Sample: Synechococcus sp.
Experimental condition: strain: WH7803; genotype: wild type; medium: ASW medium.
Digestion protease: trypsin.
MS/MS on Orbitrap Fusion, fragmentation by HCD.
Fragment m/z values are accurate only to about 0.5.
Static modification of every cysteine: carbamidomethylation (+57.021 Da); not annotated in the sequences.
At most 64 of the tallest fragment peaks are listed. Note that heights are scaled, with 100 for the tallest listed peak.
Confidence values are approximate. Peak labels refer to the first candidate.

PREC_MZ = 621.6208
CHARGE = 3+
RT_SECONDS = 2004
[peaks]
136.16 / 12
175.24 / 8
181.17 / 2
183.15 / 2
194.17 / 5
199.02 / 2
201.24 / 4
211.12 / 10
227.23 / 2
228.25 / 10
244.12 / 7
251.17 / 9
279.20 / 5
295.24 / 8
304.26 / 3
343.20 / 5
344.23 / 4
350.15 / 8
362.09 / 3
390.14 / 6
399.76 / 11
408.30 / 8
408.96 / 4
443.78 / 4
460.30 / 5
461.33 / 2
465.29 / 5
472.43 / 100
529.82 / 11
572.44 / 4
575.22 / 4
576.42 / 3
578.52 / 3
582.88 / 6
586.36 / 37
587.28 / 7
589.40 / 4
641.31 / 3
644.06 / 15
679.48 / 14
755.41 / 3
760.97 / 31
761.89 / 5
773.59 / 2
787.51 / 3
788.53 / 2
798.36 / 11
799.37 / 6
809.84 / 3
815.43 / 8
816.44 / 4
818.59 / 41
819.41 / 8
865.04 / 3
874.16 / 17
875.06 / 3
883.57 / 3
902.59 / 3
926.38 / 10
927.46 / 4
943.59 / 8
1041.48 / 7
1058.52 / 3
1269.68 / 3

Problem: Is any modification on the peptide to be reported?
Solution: The answer is no.

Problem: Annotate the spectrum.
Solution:
y8 2+: 472.43
y14 2+: 818.59
y10 2+: 586.36
y13 2+: 760.97
y11 2+: 644.06
y12 2+: 679.48
imm(Y): 136.16
y9 2+: 529.82
y6-NH3: 798.36
b2: 228.25
b2-NH3: 211.12
y1: 175.24
y8: 943.59
y6 2+: 408.30
y6: 815.43
y6-NH3 13C: 799.37
b3: 343.20
y3: 460.30
y6 13C: 816.44
y4: 589.40
y4-NH3: 572.44
b7-H2O: 787.51
y9: 1058.52
y2: 304.26

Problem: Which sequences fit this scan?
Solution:
- VQDYADIDGAPEERER	99%

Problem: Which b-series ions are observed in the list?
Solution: b2 and b3.

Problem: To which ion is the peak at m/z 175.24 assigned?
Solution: What appears at m/z 175.24 is y1, namely the last residue (R), charge 1+.

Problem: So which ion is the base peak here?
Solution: It is y8 2+ at m/z 472.43: the last 8 residues (GAPEERER), charge 2+.